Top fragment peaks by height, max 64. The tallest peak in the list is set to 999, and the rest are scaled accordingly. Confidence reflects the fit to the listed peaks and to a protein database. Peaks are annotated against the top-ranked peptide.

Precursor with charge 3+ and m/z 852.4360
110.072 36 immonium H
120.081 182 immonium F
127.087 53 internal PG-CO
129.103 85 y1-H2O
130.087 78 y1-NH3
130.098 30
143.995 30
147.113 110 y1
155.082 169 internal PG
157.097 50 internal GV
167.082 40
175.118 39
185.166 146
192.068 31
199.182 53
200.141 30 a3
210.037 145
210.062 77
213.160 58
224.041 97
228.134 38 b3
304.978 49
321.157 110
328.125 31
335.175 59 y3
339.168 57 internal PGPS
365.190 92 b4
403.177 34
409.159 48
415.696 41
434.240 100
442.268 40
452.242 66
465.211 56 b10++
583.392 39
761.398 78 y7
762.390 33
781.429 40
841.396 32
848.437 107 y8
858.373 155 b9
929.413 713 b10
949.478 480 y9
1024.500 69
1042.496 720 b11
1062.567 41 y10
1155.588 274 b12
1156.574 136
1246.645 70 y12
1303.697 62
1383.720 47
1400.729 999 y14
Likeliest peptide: AGVHSGDSFAILPGPSITSGLQQGMK
Assignment confidence: 0.99
Modifications: none | Chemical formula: C111H179N31O36S | Precursor error: +0.5 ppm | Intensity explained: 73% | Bond coverage: 13 of 25 | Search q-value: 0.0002 | Species: Bacillus subtilis

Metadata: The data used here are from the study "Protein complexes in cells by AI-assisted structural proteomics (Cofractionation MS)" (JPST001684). This sample is of Bacillus subtilis subsp. subtilis str. 168 origin. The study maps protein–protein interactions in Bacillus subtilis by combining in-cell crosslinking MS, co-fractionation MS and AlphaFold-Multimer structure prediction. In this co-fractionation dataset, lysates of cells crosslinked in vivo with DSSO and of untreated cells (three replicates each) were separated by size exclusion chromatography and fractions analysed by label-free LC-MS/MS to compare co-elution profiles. Experimental condition: strain: 168. Enzymatic digestion was performed using trypsin. Data were collected on Q Exactive.